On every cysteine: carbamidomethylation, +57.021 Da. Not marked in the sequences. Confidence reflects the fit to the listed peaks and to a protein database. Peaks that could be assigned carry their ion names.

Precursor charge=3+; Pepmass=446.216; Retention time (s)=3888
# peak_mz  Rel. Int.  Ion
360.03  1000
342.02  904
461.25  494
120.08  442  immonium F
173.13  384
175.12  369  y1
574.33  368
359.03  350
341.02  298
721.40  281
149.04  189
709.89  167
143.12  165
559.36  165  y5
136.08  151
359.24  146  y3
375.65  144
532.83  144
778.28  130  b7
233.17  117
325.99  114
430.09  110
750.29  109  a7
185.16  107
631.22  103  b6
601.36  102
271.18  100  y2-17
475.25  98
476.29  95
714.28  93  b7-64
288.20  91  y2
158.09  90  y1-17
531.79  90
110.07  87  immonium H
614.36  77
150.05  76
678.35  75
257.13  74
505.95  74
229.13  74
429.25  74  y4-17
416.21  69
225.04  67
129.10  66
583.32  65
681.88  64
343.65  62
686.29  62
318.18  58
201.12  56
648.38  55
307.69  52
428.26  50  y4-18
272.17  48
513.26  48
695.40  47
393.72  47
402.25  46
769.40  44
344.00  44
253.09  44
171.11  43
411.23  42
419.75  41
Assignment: SSM(ox)HDGFISALR
Estimated confidence: strong, 90%
Modified residues: oxidation on M3
Monoisotopic mass: 1335.6241 Da
Cleavages seen: 5 of 11
Protein: Conserved protein (Rv1978, O53979)
Position in protein: 212-223
Organism: Mycobacterium tuberculosis
Measured neutral mass: 1335.626 Da
Probable co-eluting peptide: GLFLGQTR (2+), giving b2 (171.11), b3 (318.18), y4 (461.25), y5 (574.33), y6 (721.40)

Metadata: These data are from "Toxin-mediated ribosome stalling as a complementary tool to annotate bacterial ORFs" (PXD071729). The biological source of the sample is Mycobacterium tuberculosis H37Rv. Proteins were proteolysed with trypsin. For these measurements the instrument was Orbitrap Eclipse.